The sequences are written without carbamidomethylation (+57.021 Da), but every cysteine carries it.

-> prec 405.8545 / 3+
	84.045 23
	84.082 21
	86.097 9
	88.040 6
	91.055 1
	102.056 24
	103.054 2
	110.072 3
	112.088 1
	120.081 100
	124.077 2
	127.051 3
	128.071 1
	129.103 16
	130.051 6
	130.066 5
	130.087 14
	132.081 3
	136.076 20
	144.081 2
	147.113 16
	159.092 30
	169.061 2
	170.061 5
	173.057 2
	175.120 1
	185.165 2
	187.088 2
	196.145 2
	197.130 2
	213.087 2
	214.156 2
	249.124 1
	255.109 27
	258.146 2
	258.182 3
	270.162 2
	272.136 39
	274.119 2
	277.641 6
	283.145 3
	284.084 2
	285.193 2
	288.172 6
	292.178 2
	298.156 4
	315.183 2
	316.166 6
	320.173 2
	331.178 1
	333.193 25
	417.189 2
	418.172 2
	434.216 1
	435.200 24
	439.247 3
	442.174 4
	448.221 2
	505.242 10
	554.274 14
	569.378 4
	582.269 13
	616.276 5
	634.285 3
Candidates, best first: {"DRYFEGDWK": "99%"}
Modified residues: none; Error: +5.0 ppm; Precursor neutral mass: 1214.542 Da; Residues the ladder does not order: D1-R2
Ions assigned:
  84.045 Imm-E-H2O
  84.082 Imm-K-NH3
  88.040 a1
  102.056 Imm-E
  112.088 Imm-R-NH3
  120.081 Imm-F
  129.103 y1-H2O
  130.087 y1-NH3
  136.076 Imm-Y
  147.113 y1
  159.092 Imm-W
  173.057 int. GD
  255.109 b2-NH3
  272.136 b2
  292.178 int. RY-CO
  315.183 y2-H2O
  316.166 y2-NH3
  320.173 int. RY
  333.193 y2
  417.189 b3-H2O
  418.172 b3-NH3
  435.200 b3
  448.221 y3
  505.242 y4
  554.274 a4
  582.269 b4
  616.276 y5-H2O
  634.285 y5

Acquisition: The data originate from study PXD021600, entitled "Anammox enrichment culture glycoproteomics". The study covers Candidatus Kuenenia stuttgartensis and Candidatus Brocadia sapporoensis. The study characterises the surface-layer protein glycosylation of anammox bacteria, mainly Ca. Kuenenia stuttgartiensis, using a new untargeted glycoproteomics approach that bins glycan masses from high-resolution shotgun proteomics data. Enrichment culture biomass and a gel-isolated putative surface-layer protein of Ca. Brocadia sapporoensis were analysed. Sample conditions: material: enrichment culture biomass. The proteins were cleaved with trypsin. The instrument in this experiment was Q Exactive; ions were fragmented by HCD.